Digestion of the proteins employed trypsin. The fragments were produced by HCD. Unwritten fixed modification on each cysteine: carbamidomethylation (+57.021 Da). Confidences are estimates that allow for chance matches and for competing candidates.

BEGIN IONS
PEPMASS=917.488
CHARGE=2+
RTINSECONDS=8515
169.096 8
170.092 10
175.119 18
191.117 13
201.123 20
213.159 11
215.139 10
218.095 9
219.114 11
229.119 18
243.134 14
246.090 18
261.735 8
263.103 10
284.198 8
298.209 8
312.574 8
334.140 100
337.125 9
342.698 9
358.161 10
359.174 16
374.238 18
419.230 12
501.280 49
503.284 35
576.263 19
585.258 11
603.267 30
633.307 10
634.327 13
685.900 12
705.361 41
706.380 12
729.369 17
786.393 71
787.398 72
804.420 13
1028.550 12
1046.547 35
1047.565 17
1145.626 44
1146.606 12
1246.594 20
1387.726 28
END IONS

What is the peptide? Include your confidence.
1) AFDIEIVEIVAMENLK - very strong

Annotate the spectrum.
b3+ = 334.140, y7-NH3+ = 787.398, y10+ = 1145.626, y6+ = 705.361, y4+ = 503.284, y9+ = 1046.547, y12+ = 1387.726, internal DI-CO = 201.123, b5+ = 576.263, y3+ = 374.238, internal DI = 229.119, internal IE = 243.134, y7+ = 804.420, a2+ = 191.117, y5+ = 634.327, y9-H2O+ = 1028.550, b2+ = 219.114, internal IV = 213.159, internal IE-CO = 215.139, internal DIE = 358.161, internal FD = 263.103, internal IVA = 284.198

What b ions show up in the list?
b2, b3 and b5.